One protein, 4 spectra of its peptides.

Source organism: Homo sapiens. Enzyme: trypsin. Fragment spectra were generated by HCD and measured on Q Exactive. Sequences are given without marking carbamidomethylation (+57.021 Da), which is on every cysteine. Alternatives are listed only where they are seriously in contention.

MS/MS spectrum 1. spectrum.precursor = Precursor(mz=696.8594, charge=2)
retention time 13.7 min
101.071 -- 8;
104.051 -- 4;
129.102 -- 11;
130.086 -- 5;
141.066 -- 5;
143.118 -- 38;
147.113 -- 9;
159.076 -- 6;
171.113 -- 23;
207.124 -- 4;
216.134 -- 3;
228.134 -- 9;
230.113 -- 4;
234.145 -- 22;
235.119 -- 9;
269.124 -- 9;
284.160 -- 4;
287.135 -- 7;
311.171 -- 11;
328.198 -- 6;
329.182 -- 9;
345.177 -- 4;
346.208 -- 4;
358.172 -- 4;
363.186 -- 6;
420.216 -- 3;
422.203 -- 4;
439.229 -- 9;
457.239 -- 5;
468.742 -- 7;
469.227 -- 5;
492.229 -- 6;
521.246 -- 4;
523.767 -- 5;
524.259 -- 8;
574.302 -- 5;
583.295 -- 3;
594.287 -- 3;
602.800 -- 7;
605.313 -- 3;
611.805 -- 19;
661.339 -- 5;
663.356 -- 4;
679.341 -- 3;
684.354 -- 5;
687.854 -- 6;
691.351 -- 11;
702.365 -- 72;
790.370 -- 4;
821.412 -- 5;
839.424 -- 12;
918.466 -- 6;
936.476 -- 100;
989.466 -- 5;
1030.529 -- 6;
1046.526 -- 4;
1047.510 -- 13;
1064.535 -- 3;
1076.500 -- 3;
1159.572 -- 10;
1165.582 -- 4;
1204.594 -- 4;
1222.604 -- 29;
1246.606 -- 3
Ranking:
- AVGTQPHPLEESK - 99%
Interpreted peaks: 101.071: imm Q | 129.102: y1-H2O | 130.086: y1-NH3 | 141.066: internal GT-H2O | 143.118: a2 | 147.113: y1 | 159.076: internal GT | 171.113: b2 | 207.124: internal PH-CO | 216.134: y2-H2O | 228.134: b3 | 230.113: internal TQ | 234.145: y2 | 235.119: internal PH | 269.124: internal GTQ-H2O | 287.135: internal GTQ | 311.171: b4-H2O | 329.182: b4 | 345.177: y3-H2O | 363.186: y3 | 420.216: y7++ | 439.229: b5-H2O | 457.239: b5 | 468.742: y8++ | 469.227: internal PLEE | 492.229: y4 | 523.767: y9-H2O++ | 524.259: y9-NH3++ | 583.295: y10++ | 602.800: y11-H2O++ | 605.313: y5 | 611.805: y11++ | 661.339: y12++ | 663.356: a7 | 684.354: y6-H2O | 687.854: p-H2O++ | 691.351: b7 | 702.365: y6 | 821.412: y7-H2O | 839.424: y7 | 918.466: y8-H2O | 936.476: y8 | 1030.529: b10 | 1046.526: y9-H2O | 1047.510: y9-NH3 | 1064.535: y9 | 1159.572: b11 | 1165.582: y10 | 1204.594: y11-H2O | 1222.604: y11 | 1246.606: b12

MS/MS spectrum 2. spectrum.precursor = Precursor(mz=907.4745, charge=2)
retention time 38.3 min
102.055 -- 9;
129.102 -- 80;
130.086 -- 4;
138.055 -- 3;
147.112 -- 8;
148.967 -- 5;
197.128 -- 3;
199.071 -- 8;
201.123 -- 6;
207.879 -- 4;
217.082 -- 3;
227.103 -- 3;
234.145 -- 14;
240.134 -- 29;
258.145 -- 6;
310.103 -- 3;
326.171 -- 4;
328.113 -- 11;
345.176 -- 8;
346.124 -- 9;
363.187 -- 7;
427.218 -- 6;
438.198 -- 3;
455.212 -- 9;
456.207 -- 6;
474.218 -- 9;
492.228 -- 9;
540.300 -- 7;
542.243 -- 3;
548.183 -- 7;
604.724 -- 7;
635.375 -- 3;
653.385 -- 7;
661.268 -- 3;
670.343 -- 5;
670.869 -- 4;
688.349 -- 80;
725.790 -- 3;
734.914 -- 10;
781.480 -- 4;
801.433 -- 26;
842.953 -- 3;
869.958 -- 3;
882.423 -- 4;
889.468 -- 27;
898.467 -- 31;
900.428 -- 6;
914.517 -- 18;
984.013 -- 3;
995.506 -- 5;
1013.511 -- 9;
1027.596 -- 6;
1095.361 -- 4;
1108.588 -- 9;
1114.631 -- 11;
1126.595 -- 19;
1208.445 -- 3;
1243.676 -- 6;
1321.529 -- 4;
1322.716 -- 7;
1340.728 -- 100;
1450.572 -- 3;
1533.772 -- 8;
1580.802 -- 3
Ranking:
- ESEKPESIILPVEESK - 99%
Interpreted peaks: 102.055: a1 | 129.102: y1-H2O | 130.086: y1-NH3 | 147.112: y1 | 197.128: internal PV | 199.071: b2-H2O | 201.123: internal SI | 217.082: b2 | 227.103: internal PE | 234.145: y2 | 240.134: internal EK-H2O | 258.145: internal EK | 326.171: internal PVE | 328.113: b3-H2O | 345.176: y3-H2O | 346.124: b3 | 363.187: y3 | 427.218: internal PESI | 455.212: internal PVEE | 456.207: b4-H2O | 474.218: b4 | 492.228: y4 | 540.300: internal PESII | 542.243: internal PVEES | 653.385: internal PESIIL | 670.343: y6-H2O | 670.869: y12++ | 688.349: y6 | 734.914: y13++ | 801.433: y7 | 842.953: y15++ | 882.423: b8-H2O | 898.467: p-H2O++ | 900.428: b8 | 914.517: y8 | 995.506: b9-H2O | 1013.511: b9 | 1027.596: y9 | 1108.588: b10-H2O | 1114.631: y10 | 1126.595: b10 | 1243.676: y11 | 1322.716: b12 | 1340.728: y12 | 1580.802: b14

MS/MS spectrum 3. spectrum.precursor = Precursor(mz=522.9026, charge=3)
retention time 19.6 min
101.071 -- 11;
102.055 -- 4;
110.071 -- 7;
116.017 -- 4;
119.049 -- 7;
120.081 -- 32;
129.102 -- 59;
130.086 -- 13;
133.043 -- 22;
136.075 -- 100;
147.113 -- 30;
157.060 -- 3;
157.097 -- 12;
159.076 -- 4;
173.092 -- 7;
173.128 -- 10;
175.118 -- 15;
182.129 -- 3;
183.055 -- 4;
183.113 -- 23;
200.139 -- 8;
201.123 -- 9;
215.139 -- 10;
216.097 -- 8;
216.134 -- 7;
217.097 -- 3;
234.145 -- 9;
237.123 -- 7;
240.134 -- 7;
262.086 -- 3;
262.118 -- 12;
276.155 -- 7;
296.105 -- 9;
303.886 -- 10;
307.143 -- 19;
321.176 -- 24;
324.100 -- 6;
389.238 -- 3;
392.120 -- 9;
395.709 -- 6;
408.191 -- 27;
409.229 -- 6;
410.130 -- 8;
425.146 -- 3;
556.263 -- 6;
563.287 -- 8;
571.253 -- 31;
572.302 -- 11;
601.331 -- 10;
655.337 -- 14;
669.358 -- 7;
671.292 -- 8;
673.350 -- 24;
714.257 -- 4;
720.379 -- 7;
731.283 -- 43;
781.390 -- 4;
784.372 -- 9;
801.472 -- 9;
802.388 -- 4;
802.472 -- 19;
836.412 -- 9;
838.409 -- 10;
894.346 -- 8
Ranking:
- KSQIDTYCYTCK - 99%
Interpreted peaks: 101.071: imm Q | 129.102: y1-H2O | 130.086: y1-NH3 | 133.043: imm C(cam) | 136.075: imm Y | 147.113: y1 | 216.097: internal SQ | 216.134: b2 | 262.086: internal TC | 296.105: internal YC-CO | 307.143: y2 | 324.100: internal YC | 408.191: y3 | 425.146: internal TYC | 571.253: y4 | 572.302: b5 | 655.337: b6-H2O | 673.350: b6 | 714.257: y5-NH3 | 731.283: y5 | 836.412: b7 | 894.346: y6

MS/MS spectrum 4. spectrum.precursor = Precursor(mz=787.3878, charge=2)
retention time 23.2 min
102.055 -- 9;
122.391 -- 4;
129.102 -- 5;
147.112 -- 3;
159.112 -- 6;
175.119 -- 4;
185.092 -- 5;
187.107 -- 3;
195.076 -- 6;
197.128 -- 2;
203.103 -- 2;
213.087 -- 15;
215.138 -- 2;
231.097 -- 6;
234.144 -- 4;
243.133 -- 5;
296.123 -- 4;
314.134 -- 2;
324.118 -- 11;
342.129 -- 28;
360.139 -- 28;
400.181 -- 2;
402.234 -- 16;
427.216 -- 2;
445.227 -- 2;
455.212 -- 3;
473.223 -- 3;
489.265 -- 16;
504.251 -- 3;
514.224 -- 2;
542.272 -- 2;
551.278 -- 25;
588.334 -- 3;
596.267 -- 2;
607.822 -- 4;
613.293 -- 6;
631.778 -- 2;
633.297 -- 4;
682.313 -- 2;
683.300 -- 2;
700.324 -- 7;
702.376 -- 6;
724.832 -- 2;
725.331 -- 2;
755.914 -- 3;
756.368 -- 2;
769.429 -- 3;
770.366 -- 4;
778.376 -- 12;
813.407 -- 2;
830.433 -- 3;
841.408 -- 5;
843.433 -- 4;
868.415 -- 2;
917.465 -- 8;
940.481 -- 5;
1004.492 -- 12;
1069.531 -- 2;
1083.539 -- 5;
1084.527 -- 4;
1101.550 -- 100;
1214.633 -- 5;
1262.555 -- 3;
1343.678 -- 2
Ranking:
- ETELPSSQNVSPASK - 99%
Interpreted peaks: 102.055: a1 | 129.102: y1-H2O | 147.112: y1 | 159.112: internal VS-CO | 185.092: internal PS | 187.107: internal VS | 203.103: a2 | 213.087: b2-H2O | 215.138: internal EL-CO | 231.097: b2 | 234.144: y2 | 243.133: internal EL | 342.129: b3-H2O | 360.139: b3 | 400.181: internal PSSQ | 402.234: y4 | 427.216: internal ELPS | 445.227: a4 | 455.212: b4-H2O | 473.223: b4 | 489.265: y5 | 514.224: internal PSSQN | 542.272: y11-H2O++ | 551.278: y11++ | 588.334: y6 | 607.822: y12++ | 613.293: internal PSSQNV | 702.376: y7 | 778.376: p-H2O++ | 813.407: y8-NH3 | 830.433: y8 | 917.465: y9 | 1004.492: y10 | 1083.539: y11-H2O | 1084.527: y11-NH3 | 1101.550: y11 | 1214.633: y12 | 1343.678: y13

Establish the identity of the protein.
Cardiomyopathy-associated protein 5 (CMYA5, Q8N3K9).